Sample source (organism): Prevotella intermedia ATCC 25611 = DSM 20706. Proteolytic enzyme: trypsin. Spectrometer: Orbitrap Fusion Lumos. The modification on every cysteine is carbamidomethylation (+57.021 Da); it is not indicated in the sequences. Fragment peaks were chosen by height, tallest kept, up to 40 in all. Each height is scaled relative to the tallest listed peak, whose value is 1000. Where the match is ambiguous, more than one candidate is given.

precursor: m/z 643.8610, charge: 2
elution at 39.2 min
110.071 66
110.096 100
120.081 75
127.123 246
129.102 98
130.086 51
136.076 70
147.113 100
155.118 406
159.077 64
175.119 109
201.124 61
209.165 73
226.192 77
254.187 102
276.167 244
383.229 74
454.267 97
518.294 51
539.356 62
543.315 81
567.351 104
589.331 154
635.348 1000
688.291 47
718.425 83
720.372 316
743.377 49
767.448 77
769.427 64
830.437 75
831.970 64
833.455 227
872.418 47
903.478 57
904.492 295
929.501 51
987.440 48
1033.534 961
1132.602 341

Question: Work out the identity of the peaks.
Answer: y1 (175.119), y2 (276.167), y4 (518.294), y5 (589.331), y6 (720.372), y7 (833.455), y8 (904.492), y9 (1033.534), y10 (1132.602), b1 (155.118), b2 (254.187), b3 (383.229), b4 (454.267), b5 (567.351), b7 (769.427), a1 (127.123), a2 (226.192), a5 (539.356), precursor-NH3(2+) (635.348)

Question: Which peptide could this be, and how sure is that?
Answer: (+26.02)-KVEAIMAIETR
Match probability: 0.90

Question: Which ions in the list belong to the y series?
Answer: y1, y2, y4, y5, y6, y7, y8, y9 and y10.